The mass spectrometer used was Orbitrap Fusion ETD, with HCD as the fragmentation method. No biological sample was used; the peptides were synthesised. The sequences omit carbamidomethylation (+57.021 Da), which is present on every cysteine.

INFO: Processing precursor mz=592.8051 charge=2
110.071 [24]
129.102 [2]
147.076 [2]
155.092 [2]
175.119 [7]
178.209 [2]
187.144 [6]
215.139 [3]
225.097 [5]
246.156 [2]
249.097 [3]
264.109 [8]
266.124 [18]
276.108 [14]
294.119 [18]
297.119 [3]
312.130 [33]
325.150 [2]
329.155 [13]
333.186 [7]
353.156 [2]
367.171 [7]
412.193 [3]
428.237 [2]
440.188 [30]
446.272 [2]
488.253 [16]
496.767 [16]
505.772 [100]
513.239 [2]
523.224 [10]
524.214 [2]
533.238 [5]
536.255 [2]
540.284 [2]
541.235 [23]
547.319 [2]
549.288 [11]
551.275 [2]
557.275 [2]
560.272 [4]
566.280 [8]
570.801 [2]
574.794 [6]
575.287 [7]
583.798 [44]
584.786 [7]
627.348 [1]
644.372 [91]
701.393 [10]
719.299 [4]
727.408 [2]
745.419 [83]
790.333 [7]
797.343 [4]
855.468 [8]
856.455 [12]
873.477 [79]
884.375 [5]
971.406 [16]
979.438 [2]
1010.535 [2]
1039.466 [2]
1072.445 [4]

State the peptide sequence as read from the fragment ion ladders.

For the precursor at m/z 592.8051 in charge state 2+, the neutral mass is 1183.596 Da.

Stepping through the y ions from the C-terminus, beginning from water plus a proton (19.018):
y1 175.119: +156.101 = R
y2 246.156: +71.037 = A
y3 333.186: +87.030 = S
y4 446.272: +113.086 = L/I
y5 547.319: +101.047 = T
y6 644.372: +97.053 = P
y7 745.419: +101.047 = T
y8 873.477: +128.058 = Q
y9 1010.535: +137.058 = H
Final y -> MH+: 174.07 = perhaps S + S

Series: b; read from: N-terminus; start: a proton (1.007):
b? 312.130: +311.123 = an unread stretch
b? 440.188: +128.058 = Q
b? 541.235: +101.047 = T

Result: {174.07}HQTPTLSAR, incomplete where a mass is shown. L stands for leucine or isoleucine, which have the same mass.

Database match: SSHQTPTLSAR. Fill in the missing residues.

Gap 174.07 -> SS (174.064)
Total: 1183.595 Da calculated, 1183.596 Da from the precursor.

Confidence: firm, 99%
Interpreted peaks:
- y(9)(2+), 505.772
- y(6), 644.372
- y(7), 745.419
- y(8), 873.477
- p-H2O(2+), 583.798
- b(3), 312.130
- b(4), 440.188
- imm. H, 110.071
- b(5), 541.235
- internal HQ, 266.124
- b(3)-H2O, 294.119
- y(9)-H2O(2+), 496.767
- y(8)-NH3, 856.455
- y(10)(2+), 549.288
- b(5)-H2O, 523.224
- y(8)-H2O, 855.468
- y(3), 333.186
- y(1), 175.119
- internal HQT, 367.171
- internal TL-CO, 187.144
- internal SH, 225.097
- a(4), 412.193
- internal TL, 215.139
- b(5)-NH3, 524.214
- y(10)-H2O(2+), 540.284
- y(5), 547.319
- y(2), 246.156
- y(9), 1010.535
- a(2), 147.076
- a(5), 513.239
- internal SHQ, 353.156
- y(7)-H2O, 727.408
- y(4), 446.272
- y(8)-H2O(2+), 428.237
- y(6)-NH3, 627.348